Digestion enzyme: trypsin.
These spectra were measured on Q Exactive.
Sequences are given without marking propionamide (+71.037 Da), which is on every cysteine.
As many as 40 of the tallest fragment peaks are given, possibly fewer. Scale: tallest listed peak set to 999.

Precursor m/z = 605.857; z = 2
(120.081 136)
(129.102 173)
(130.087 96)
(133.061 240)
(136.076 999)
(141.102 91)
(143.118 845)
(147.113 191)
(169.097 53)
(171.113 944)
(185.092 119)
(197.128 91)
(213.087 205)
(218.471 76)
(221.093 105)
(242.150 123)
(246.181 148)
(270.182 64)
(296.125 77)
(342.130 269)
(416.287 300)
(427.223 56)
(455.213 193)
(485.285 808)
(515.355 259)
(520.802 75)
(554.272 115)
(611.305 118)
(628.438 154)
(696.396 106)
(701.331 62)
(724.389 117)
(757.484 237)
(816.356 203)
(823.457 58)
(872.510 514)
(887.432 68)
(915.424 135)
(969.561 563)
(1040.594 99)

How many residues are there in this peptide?
A total of 12 residues.

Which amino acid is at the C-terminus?
It is lysine (K).

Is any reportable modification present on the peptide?
Negative.

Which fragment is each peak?
147.113 y1 +K, 246.181 y2 +V, 416.287 y4 +GL, 515.355 y5 +V, 628.438 y6 +I, 757.484 y7 +E, 872.510 y8 +D, 969.561 y9 +P, 485.285 y9(2+), 1040.594 y10 +A, 520.802 y10(2+), 171.113 b2 +GL, 242.150 b3 +A, 129.102 y1-18, 130.087 y1-17, 143.118 a2, 141.102 int(AP-28), 169.097 int(AP), 185.092 int(PD-28), 213.087 int(PD), 270.182 int(IVG), 342.130 int(PDE), 455.213 int(PDEI), 611.305 int(PDEIVG)

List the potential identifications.
1. GLAPDEIVGLVK	99%
Further peaks fit a co-eluting peptide: KYFDFDVYGG (2+, m/z 605.78): 133.061 y2, 296.125 y3, 701.331 b5, 816.356 b6, 915.424 b7